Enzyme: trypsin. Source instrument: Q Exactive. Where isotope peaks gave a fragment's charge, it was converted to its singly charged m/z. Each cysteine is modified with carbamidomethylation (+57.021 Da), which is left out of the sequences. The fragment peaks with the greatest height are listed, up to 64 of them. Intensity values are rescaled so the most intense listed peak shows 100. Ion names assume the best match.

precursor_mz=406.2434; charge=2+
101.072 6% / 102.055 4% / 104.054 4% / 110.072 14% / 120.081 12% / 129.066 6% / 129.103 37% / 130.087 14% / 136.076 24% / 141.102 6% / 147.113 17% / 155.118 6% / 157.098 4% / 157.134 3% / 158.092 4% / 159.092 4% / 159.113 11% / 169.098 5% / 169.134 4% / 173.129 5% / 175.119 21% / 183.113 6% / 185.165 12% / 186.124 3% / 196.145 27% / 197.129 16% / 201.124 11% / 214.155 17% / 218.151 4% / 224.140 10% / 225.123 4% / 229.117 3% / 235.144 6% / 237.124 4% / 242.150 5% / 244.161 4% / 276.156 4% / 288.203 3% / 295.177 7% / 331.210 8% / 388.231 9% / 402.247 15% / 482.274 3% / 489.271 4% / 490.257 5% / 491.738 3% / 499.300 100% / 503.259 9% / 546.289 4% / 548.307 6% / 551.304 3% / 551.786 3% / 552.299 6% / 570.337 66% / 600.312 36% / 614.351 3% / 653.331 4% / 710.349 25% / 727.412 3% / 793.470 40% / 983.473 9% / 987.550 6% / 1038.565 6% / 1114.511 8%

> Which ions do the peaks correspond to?
175.119 y1 +R | 331.210 y3 +GV | 402.247 y4 +A | 499.300 y5 +P | 570.337 y6 +A | 242.150 b2 +QI | 158.092 y1-NH3 | 482.274 y5-NH3 | 224.140 b2-H2O | 225.123 b2-NH3 | 295.177 b3-H2O | 101.072 a1 | 214.155 a2

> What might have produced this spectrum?
QIAPAGVR, 0.99